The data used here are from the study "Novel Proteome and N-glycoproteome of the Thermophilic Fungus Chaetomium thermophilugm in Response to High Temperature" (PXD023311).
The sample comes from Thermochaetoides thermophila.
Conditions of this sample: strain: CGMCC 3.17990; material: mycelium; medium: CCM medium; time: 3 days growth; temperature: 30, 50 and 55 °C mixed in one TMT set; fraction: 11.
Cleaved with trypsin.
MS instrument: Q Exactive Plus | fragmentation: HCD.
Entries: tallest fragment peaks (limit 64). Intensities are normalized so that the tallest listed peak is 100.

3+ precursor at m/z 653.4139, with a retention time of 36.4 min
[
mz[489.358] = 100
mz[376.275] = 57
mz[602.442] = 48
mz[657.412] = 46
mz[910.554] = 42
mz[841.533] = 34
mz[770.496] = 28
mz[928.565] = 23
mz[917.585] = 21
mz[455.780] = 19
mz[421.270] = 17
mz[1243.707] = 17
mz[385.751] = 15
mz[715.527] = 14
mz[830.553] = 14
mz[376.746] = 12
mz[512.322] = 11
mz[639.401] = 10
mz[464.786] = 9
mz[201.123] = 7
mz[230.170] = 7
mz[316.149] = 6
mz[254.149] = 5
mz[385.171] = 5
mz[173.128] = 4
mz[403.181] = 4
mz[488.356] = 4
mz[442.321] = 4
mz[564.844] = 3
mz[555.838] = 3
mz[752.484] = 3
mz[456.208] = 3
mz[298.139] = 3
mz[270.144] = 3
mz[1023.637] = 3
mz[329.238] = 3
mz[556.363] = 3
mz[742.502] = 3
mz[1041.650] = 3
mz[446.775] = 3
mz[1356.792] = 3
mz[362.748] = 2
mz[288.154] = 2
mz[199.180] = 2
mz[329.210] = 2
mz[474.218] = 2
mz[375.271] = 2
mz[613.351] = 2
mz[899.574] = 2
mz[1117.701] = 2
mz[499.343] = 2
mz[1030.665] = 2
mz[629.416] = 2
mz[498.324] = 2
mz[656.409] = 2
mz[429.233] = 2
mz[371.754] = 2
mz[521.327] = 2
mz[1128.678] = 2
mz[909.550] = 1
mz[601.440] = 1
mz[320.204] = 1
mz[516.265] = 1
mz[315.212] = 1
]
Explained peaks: y_1 at 376.275, y_2 at 489.358, y_3 at 602.442, y_4 at 715.527, y_5 at 830.553, y_6 at 917.585, y_7 at 1030.665, y_8 at 1117.701, b_1 at 329.238, b_2 at 442.321, b_3 at 499.343, b_4 at 556.363, b_5 at 657.412, b_6 at 770.496, b_7 at 841.533, b_8 at 928.565, b_9 at 1041.650, b_10 at 1128.678, b_11 at 1243.707, b_12 at 1356.792, y_6-H2O at 899.574, b_5-H2O at 639.401, b_6-H2O at 752.484, b_8-H2O at 910.554, b_9-H2O at 1023.637, a_5 at 629.416, a_6 at 742.502, SL-CO internal at 173.128, SL internal at 201.123, SLS-H2O internal at 270.144, SLS internal at 288.154, LSD-H2O internal at 298.139, LSD internal at 316.149, SLSD internal at 403.181, LSDL internal at 429.233, whole tag at 230.170
Leading candidate: (tmt)-VIGGTIASLSDLILK(tmt) (firm, 99%)
Chemical formula: C84[13C]8H162N18[15N]2O25; Bond coverage: 14 of 14; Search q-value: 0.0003; Source protein: Glutathione S-transferase-like protein (CTHT_0066360, G0SGH6); Protein positions: 121-135; Species: Chaetomium thermophilum; Measured neutral mass: 1957.220 Da; Residues the ladder does not order: none